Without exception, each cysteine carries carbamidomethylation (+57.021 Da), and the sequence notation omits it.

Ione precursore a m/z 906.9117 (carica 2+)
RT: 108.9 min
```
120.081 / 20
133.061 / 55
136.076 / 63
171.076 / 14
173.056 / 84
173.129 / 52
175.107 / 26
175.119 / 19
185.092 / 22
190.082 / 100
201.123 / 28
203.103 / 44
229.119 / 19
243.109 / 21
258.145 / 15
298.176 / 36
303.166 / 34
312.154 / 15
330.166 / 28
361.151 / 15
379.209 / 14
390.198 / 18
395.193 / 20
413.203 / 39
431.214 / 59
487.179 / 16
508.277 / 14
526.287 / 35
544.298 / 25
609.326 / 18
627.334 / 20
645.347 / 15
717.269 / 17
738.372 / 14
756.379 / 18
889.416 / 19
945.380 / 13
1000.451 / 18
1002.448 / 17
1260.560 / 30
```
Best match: TTIDLTEDENQYSIGN, probability 0.99
Error: +1.5 ppm
Matched intensity: 83%
Cleavages seen: 10 of 15
Peaks accounted for:
- 133.06: y1+
- 136.08: immonium Y
- 173.06: y2-NH3+
- 173.13: int SI-CO
- 175.11: a2+
- 185.09: b2-H2O+
- 190.08: y2+
- 201.12: int SI
- 203.10: b2+
- 229.12: int ID
- 243.11: int NQ
- 258.15: int SIG
- 298.18: b3-H2O+
- 303.17: y3+
- 312.15: int TID-H2O
- 330.17: int TID
- 390.20: y4+
- 413.20: b4-H2O+
- 431.21: b4+
- 487.18: int DENQ
- 526.29: b5-H2O+
- 544.30: b5+
- 627.33: b6-H2O+
- 645.35: b6+
- 756.38: b7-H2O+
- 889.42: b8+
- 1000.45: b9-H2O+
- 1260.56: b11+

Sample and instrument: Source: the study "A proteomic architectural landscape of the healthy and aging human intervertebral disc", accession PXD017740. Sample organism: Homo sapiens. Recorded for this sample: material: intervertebral disc; extract: 4M guanidine hydrochloride extract, tryptic peptides; fraction: high pH reversed-phase fraction 2. Digestion of the proteins employed trypsin. The peptide ions were fragmented by HCD; the mass spectrometer was Orbitrap Fusion Lumos.